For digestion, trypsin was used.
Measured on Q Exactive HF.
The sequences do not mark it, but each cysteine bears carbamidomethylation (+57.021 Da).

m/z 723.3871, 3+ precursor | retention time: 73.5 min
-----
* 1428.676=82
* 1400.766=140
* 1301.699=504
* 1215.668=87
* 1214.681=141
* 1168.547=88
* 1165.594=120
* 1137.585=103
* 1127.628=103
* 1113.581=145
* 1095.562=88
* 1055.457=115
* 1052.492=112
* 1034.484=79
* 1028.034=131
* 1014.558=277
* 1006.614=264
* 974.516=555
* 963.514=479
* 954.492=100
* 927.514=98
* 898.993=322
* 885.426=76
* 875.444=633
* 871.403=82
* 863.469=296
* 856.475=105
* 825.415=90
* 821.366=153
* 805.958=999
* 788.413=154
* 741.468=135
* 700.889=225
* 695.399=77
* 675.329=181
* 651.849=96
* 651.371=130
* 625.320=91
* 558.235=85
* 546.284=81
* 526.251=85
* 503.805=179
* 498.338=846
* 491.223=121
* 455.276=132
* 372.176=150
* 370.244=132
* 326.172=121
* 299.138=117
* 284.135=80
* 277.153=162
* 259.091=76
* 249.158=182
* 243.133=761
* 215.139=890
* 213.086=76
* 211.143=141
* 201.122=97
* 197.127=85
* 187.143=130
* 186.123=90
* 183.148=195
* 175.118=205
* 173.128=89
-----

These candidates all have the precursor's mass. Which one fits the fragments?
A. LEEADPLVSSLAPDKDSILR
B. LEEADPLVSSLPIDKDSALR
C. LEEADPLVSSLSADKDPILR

C; LEEADPLVSSLSADKDPILR. Matches among the b and y ions: 16 for A, 16 for B and 20 for C.

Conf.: 99%
Peak identities: 173.13 -> int. SL-CO, 175.12 -> y1+, 183.15 -> int. PL-CO, 201.12 -> int. SL, 211.14 -> int. PL, 213.09 -> int. DP, 215.14 -> a2+, 243.13 -> b2+, 259.09 -> int. EE, 326.17 -> int. DPL, 372.18 -> b3+, 498.34 -> y4+, 558.24 -> b5+, 700.89 -> y13++, 741.47 -> y6+, 805.96 -> y15++, 856.48 -> y7+, 863.47 -> y16++, 875.44 -> b17-H2O++, 898.99 -> y17++, 927.51 -> y8+, 954.49 -> b9+, 963.51 -> y18++, 1014.56 -> y9+, 1028.03 -> y19++, 1127.63 -> y10+, 1214.68 -> y11+, 1301.70 -> y12+, 1400.77 -> y13+